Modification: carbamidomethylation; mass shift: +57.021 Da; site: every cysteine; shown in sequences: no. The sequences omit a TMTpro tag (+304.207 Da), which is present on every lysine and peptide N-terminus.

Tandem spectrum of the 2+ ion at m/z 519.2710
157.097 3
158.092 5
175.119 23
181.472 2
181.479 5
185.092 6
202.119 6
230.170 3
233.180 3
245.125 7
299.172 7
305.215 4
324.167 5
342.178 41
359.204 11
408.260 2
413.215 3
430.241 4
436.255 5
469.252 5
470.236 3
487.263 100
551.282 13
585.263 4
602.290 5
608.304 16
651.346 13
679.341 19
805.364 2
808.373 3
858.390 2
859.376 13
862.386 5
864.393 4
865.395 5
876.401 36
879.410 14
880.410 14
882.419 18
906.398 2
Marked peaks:
* 157.097 = internal PS-28
* 158.092 = y1-17
* 175.119 = y1
* 185.092 = internal PS
* 245.125 = y2-17
* 305.215 = tag ion
* 342.178 = y3-17
* 359.204 = y3
* 408.260 = a1
* 413.215 = y4-17
* 430.241 = y4
* 436.255 = b1
* 469.252 = y5-18
* 470.236 = y5-17
* 487.263 = y5
* 551.282 = b2
* 585.263 = y6-17
* 602.290 = y6
* 608.304 = b3
* 651.346 = a4
* 679.341 = b4
Sequence: MDGAPSR, probability 0.99
PTMs: only the fixed ones; Theoretical neutral mass: 1036.5296 Da; Matched intensity: 66%; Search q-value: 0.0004; Stretches of unproven order: P5-S6

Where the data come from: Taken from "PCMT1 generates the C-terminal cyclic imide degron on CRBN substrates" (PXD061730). The study's record names Homo sapiens and Mus musculus. Experimental condition: run type: fraction series; material: hippocampus; tmt channels: wild type and Crbn knockout mice (4 each); fraction: 14. The sample was digested using trypsin. Note that the data were acquired on Orbitrap Eclipse with HCD fragmentation.